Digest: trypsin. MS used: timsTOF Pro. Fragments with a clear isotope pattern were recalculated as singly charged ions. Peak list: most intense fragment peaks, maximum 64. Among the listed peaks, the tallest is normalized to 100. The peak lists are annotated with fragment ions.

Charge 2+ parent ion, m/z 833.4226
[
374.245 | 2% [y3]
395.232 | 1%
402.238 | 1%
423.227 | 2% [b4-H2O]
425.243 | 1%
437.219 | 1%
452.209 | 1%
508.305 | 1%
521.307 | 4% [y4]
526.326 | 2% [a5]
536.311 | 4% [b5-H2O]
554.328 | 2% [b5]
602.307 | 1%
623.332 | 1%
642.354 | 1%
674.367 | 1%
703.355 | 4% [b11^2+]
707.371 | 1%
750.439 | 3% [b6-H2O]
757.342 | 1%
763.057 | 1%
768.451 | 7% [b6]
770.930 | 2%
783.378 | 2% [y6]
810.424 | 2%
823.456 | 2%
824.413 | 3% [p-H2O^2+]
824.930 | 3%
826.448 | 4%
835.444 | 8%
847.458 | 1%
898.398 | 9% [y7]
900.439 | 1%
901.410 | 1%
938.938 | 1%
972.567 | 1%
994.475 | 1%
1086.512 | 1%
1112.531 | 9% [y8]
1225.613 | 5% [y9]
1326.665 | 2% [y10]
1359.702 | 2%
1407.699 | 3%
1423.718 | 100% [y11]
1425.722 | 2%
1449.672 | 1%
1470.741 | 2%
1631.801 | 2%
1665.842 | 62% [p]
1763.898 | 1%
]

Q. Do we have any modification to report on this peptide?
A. Yes (hydroxyisobutyrylation on K6 and oxidation on M8).

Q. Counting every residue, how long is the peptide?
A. A total of 13 residues.

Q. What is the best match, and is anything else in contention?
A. ELPTLK[+86.0368]DM[+15.9949]DFLNK
Conf.: good, 90%

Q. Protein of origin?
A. Phosphatidylinositol 5-phosphate 4-kinase type-2 gamma (Pip4k2c, Q91XU3), residues 236 to 248.